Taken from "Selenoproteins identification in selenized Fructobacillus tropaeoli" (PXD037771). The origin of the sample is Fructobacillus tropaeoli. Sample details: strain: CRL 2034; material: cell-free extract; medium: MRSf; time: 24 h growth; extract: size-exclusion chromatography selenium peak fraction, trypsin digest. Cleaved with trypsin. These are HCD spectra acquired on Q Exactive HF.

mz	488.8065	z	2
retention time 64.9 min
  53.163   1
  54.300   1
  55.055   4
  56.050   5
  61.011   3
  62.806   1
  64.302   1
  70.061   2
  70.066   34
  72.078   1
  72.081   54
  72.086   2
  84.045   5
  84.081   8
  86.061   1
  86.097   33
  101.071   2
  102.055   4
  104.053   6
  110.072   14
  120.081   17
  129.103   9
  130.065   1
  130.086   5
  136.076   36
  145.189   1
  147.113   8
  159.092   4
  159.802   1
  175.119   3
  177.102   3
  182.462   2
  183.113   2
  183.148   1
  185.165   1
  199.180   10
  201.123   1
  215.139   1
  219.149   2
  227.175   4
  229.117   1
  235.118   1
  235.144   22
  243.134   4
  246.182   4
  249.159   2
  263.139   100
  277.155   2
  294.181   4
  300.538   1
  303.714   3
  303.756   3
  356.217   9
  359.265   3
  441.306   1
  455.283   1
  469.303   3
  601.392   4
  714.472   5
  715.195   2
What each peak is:
imm V	72.081
imm E-H2O	84.045
imm K-NH3	84.081
imm L/I	86.097
imm E	102.055
y1-H2O+	129.103
y1-NH3+	130.086
imm Y	136.076
y1+	147.113
internal LL-CO	199.180
internal LE-CO	215.139
internal LL	227.175
a2+	235.144
internal LE	243.134
y2+	246.182
internal YL-CO	249.159
b2+	263.139
internal YL	277.155
internal LLE	356.217
y3+	359.265
internal LELV	455.283
internal LLEL	469.303
y5+	601.392
y6+	714.472
First choice: VYLLELVK, 99%
Chemical formula: C48H81N9O12
Calculated mass: 975.6005 Da
Share of listed intensity explained: 71%
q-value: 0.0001
Residues the ladder does not order: V1-Y2, L4-E5